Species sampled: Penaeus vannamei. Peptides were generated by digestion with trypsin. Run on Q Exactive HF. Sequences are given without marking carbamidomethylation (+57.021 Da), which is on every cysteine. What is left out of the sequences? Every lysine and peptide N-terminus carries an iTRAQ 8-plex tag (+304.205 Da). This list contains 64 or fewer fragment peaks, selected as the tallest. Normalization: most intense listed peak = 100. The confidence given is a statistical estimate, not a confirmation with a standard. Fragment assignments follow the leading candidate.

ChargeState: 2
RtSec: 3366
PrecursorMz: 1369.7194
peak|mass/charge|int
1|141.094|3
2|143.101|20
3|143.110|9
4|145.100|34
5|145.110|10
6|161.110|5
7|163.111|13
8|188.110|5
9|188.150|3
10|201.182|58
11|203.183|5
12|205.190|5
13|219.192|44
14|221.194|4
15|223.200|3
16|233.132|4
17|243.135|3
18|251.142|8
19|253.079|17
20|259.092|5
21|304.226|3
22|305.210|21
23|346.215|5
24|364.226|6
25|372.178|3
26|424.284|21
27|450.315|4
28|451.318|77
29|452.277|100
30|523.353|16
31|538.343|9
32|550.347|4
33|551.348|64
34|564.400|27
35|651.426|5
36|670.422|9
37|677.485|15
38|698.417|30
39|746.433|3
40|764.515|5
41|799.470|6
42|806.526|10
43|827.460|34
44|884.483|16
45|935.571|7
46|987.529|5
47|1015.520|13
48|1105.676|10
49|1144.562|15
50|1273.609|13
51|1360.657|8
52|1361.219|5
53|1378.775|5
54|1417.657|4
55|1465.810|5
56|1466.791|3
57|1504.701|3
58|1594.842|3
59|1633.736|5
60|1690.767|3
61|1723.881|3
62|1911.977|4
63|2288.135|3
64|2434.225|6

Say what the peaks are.
y1+ 451.318
y2+ 564.400
y3+ 677.485
y4+ 806.526
y5+ 935.571
y7+ 1105.676
y10+ 1378.775
y11+ 1465.810
y12+ 1594.842
y13+ 1723.881
b1+ 452.277
b2+ 551.348
b3+ 698.417
b4+ 827.460
b5+ 884.483
b6+ 1015.520
b7+ 1144.562
b8+ 1273.609
b10+ 1417.657
b11+ 1504.701
b12+ 1633.736
b13+ 1690.767
a1+ 424.284
a2+ 523.353
a3+ 670.422
a4+ 799.470
a6+ 987.529
int(LE) 243.135
int(EE) 259.092
int(LEE) 372.178
cleaved tag 305.210

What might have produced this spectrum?
FVFEGMEESGSEGLEELLK (strong)